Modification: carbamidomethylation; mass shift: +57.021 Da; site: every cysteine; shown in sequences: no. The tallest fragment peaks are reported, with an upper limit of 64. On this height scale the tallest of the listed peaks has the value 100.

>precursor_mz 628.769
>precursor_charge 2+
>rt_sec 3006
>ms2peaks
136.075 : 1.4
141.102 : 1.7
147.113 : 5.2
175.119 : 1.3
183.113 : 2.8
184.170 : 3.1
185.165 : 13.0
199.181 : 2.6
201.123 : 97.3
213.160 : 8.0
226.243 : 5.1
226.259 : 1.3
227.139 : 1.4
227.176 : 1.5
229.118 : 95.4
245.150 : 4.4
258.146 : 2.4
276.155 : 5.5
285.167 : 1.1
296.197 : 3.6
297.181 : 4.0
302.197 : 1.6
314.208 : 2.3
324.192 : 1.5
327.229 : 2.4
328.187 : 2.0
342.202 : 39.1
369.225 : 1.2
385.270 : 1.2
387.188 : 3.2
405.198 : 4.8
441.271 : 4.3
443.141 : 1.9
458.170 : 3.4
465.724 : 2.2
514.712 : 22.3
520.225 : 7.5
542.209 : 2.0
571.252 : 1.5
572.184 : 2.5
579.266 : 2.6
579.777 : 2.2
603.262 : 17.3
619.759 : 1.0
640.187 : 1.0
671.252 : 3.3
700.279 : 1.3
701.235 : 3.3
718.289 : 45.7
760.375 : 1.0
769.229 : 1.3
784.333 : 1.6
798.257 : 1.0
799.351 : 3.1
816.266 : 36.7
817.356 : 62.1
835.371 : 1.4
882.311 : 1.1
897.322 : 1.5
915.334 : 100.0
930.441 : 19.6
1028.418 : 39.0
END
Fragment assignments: 147.11 = y1 +K, 276.16 = y2 +E, 405.20 = y3 +E, 520.23 = y4 +D, 701.24 = y5 +T(+79.97), 816.27 = y6 +D, 915.33 = y7 +V, 458.17 = y7 2+, 1028.42 = y8 +I, 514.71 = y8 2+, 571.25 = y9 2+ +L, 229.12 = b2 +DL, 342.20 = b3 +I, 441.27 = b4 +V, 258.15 = y2-H2O, 387.19 = y3-H2O, 603.26 = y5-H3PO4, 718.29 = y6-H3PO4, 798.26 = y6-H2O, 817.36 = y7-H3PO4, 897.32 = y7-H2O, 930.44 = y8-H3PO4, 465.72 = y8-H3PO4 2+, 324.19 = b3-H2O, 201.12 = a2, 314.21 = a3, 579.78 = parent-H3PO4 2+, 619.76 = parent-H2O 2+, 185.17 = internal IV-CO, 199.18 = internal LI-CO, 213.16 = internal IV, 227.18 = internal LI, 328.19 = internal IVD
First choice: DLIVDT(+79.97)DEEK
How sure: 99%
Close rivals: nothing close
Mods: phosphorylation on T6
Chemical formula: C49H82N11O25P
Share of listed intensity explained: 91%
Observed mass: 1255.523 Da
Residues whose order the peaks leave open: none

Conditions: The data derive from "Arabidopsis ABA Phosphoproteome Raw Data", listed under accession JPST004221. The sample under study is from Arabidopsis thaliana. Sample details: strain: Col-0; genotype: wild type; material: root; treatment: abscisic acid (ABA); dose: 50 µM; time: 0 min; extract: phosphopeptide enrichment (HAMMOC). Enzymatic digestion was performed using trypsin. Instrument used: Q Exactive. Fragmentation used: HCD.